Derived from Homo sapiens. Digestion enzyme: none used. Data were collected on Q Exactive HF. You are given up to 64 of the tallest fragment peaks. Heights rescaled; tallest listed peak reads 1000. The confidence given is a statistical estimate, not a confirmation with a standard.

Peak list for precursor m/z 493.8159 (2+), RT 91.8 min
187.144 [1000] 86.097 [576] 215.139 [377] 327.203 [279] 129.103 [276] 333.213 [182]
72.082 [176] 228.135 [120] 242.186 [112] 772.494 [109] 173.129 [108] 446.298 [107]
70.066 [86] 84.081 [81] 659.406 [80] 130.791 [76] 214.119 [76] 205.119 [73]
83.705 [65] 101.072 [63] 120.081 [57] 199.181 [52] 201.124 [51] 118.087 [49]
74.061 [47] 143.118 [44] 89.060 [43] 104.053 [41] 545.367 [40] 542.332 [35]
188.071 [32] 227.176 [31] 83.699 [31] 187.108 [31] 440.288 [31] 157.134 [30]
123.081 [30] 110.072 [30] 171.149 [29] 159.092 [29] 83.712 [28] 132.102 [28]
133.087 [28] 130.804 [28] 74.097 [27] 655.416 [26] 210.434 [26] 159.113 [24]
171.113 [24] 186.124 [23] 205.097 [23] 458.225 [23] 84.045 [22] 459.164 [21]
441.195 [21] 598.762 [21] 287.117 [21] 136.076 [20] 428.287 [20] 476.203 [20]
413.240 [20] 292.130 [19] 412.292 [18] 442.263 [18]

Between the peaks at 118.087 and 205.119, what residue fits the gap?
The difference is 87.032, which corresponds to serine (S), residue mass 87.032.

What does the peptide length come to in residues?
Peptide length = 9 residues.

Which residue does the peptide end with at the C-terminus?
The residue is valine (V).

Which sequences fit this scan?
TLLNVIKSV
Estimated confidence: high, 99%

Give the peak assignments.
118.087 y1 +V
205.119 y2 +S
333.213 y3 +K
446.298 y4 +I
545.367 y5 +V
659.406 y6 +N
772.494 y7 +L
215.139 b2 +TL
442.263 b4 +LN
187.108 y2-18
428.287 y4-18
74.061 a1
187.144 a2
186.124 internal NV-28
199.181 internal LL-28
214.119 internal NV
227.176 internal LL
228.135 internal LN
242.186 internal IK
327.203 internal LNV
440.288 internal LLNV
72.082 imm(V)
84.081 imm(K-17)
86.097 imm(L/I)

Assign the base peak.
m/z 187.144 is identified as a2, representing the first 2 residues (TL), charge 1+, minus CO.

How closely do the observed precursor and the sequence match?
Using the theoretical m/z of 493.8159, one obtains an error of +0.1 ppm.